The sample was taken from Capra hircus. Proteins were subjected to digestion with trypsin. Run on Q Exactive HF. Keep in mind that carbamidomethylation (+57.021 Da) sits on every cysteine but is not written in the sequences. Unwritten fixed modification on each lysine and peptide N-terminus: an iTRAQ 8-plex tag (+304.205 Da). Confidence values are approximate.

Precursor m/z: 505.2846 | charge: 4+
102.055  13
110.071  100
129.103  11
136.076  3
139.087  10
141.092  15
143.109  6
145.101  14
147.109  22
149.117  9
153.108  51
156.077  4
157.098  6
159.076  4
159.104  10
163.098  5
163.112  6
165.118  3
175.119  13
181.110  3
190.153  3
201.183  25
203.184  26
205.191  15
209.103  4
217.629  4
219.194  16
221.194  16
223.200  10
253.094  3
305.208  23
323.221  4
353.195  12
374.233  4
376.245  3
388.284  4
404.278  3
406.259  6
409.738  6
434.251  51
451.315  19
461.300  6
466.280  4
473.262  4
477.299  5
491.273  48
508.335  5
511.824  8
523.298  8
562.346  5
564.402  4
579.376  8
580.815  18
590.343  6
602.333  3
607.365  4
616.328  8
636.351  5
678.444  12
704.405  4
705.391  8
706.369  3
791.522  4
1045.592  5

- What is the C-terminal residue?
  Lysine, symbol K.

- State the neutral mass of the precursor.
  The calculation (m/z − 1.00728) × 4 returns 2017.109 Da.

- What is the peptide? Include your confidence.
  REDLLNN[Deamidated]AAHAGK - 0.98

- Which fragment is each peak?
  102.055 = Imm-E, 110.071 = Imm-H, 353.195 = b3++, 409.738 = b4++, 451.315 = y1, 466.280 = b5++, 508.335 = y2, 523.298 = b6++, 562.346 = y3-NH3, 579.376 = y3, 580.815 = b7++, 616.328 = b8++, 705.391 = b3, 706.369 = y11-NH3++, 1045.592 = b6

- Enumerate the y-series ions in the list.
  y1, y2 and y3.

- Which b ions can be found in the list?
  b3, b4, b5, b6, b7 and b8.

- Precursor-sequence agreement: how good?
  theoretical_mz=505.2864; error=-3.6 ppm.

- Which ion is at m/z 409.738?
  The annotation at m/z 409.738 is b4++, which stands for the first 4 residues (REDL), charge 2+.